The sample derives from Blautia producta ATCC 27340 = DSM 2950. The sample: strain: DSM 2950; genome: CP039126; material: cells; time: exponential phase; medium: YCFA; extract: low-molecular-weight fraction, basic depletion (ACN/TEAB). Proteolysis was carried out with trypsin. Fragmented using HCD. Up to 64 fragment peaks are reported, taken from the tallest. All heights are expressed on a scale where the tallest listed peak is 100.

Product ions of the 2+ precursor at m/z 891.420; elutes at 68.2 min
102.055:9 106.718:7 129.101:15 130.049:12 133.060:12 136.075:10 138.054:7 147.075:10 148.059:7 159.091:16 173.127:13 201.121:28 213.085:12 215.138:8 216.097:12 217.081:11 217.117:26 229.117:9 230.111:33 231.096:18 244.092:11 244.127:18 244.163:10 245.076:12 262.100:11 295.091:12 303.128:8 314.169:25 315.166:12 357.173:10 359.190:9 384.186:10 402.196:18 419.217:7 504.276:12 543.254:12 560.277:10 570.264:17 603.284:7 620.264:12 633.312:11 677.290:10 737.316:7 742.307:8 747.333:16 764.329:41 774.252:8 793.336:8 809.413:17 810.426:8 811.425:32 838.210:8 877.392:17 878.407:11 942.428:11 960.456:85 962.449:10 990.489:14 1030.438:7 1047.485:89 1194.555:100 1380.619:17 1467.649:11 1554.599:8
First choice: VTNSWFSPTEETNAAK, probability 99%
Modified residues: none | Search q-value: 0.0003 | Source protein: BMP family ABC transporter substrate-binding protein (GXM18_20795, A0ABX6JFV7) | Taxon: Blautia producta | Order taken from the database: V1-T2, P8-E10, T12-K16
Ions assigned: 504.276 (y5), 633.312 (y6), 960.456 (y9), 1047.485 (y10), 1194.555 (y11), 1380.619 (y12), 1467.649 (y13), 201.121 (b2), 315.166 (b3), 402.196 (b4), 129.101 (y1-H2O), 942.428 (y9-H2O), 384.186 (b4-H2O), 570.264 (b5-H2O), 173.127 (a2), 213.085 (internal TE-H2O), 216.097 (internal TN), 231.096 (internal TE), 303.128 (internal TNS), 102.055 (imm. E), 159.091 (imm. W)